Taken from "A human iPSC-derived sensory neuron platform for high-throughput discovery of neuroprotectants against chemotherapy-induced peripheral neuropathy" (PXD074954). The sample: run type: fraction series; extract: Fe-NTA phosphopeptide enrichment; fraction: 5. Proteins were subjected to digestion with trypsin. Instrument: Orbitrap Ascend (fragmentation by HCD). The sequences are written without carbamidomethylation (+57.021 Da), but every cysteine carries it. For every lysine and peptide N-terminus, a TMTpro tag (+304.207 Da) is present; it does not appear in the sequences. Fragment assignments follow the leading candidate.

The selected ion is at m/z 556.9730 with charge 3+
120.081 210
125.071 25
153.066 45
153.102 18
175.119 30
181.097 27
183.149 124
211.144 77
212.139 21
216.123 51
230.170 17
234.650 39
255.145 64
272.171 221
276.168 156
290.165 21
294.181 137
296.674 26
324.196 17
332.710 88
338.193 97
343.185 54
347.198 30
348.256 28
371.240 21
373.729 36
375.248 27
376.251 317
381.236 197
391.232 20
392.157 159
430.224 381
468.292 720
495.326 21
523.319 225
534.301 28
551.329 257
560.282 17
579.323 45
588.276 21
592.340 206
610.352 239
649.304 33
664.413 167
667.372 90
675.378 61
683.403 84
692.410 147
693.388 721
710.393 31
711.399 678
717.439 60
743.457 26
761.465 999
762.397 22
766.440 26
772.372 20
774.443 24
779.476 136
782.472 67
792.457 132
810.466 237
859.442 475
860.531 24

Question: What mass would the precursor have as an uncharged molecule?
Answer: Neutral mass: 1667.897 Da; formula: (m/z − 1.00728) × 3.

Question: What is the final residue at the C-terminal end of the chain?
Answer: Arginine [R].

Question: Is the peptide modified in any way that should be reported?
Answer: Affirmative: phosphorylation on T8.

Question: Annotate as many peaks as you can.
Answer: 175.12 [y1] | 272.17 [y2] | 371.24 [y3] | 468.29 [y4] | 234.65 [y4²⁺] | 649.30 [y5] | 859.44 [y7] | 430.22 [y7²⁺] | 376.25 [b1] | 523.32 [b2] | 610.35 [b3] | 711.40 [b4] | 810.47 [b5] | 255.15 [y2-NH3] | 551.33 [y5-H3PO4] | 276.17 [y5-H3PO4²⁺] | 664.41 [y6-H3PO4] | 332.71 [y6-H3PO4²⁺] | 761.47 [y7-H3PO4] | 381.24 [y7-H3PO4²⁺] | 860.53 [y8-H3PO4] | 592.34 [b3-H2O] | 693.39 [b4-H2O] | 792.46 [b5-H2O] | 348.26 [a1] | 495.33 [a2] | 683.40 [a4] | 782.47 [a5] | 183.15 [internal PL-CO] | 211.14 [internal PL] | 294.18 [internal PVP] | 392.16 [internal PLT[+79.9663]] | 588.28 [internal PLT[+79.9663]PV] | 120.08 [imm(F)]

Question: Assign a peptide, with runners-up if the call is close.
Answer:
* AFSTVPLT[+79.9663]PVPR, probability 0.99